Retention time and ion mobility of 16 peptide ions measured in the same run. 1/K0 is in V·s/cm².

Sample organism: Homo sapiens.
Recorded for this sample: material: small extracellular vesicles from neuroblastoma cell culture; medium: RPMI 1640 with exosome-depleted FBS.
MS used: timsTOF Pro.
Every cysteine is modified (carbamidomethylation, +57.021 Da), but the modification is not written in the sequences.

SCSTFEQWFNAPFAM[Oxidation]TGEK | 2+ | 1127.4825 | 48.9 min | 1.199
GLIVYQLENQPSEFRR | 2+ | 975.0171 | 34.4 min | 1.162
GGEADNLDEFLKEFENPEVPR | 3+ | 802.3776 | 51.3 min | 0.934
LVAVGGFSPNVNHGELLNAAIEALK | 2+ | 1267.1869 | 50.2 min | 1.329
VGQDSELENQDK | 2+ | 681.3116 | 11.4 min | 0.952
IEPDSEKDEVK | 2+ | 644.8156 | 10.2 min | 0.951
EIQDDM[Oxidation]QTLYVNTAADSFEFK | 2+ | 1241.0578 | 42.3 min | 1.272
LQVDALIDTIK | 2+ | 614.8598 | 43.2 min | 0.960
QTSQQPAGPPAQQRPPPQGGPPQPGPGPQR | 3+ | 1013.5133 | 15.6 min | 0.987
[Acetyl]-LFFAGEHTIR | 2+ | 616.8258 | 39.3 min | 0.973
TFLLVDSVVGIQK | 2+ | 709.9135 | 46.7 min | 1.017
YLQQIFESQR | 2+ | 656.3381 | 30.5 min | 0.939
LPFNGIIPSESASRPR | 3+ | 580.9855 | 32.5 min | 0.872
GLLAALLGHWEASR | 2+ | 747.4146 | 50.1 min | 1.098
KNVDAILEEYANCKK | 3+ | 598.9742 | 25.8 min | 0.902
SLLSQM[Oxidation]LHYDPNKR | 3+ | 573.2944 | 22.0 min | 0.836